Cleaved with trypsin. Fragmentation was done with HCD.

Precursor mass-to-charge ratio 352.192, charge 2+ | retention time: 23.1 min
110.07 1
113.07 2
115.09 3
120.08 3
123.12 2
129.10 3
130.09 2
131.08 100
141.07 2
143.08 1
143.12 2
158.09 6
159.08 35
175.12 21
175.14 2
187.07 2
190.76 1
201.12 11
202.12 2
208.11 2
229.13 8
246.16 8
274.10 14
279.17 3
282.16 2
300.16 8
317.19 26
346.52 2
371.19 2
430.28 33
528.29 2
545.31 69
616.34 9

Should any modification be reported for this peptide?
Nope.

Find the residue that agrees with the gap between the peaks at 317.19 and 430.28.
A gap of 113.09 fits leucine or isoleucine (L/I), residue mass 113.08.

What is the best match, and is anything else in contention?
SADLAAR
Estimated probability: 99%

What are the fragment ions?
a2 = 131.08 | y5 = 545.31 | b2 = 159.08 | y4 = 430.28 | y3 = 317.19 | y1 = 175.12 | b3 = 274.10 | y6 = 616.34 | y2-NH3 = 229.13 | y2 = 246.16 | y1-NH3 = 158.09 | int. AA-CO = 115.09 | b2-H2O = 141.07 | int. AD = 187.07 | int. ADLA = 371.19 | int. AA = 143.08

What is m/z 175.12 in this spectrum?
m/z 175.12 is y1: the last residue (R), charge 1+.

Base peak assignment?
The peak at m/z 131.08 comes from a2, that is, the first 2 residues (SA), charge 1+, minus CO.

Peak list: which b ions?
b2 and b3.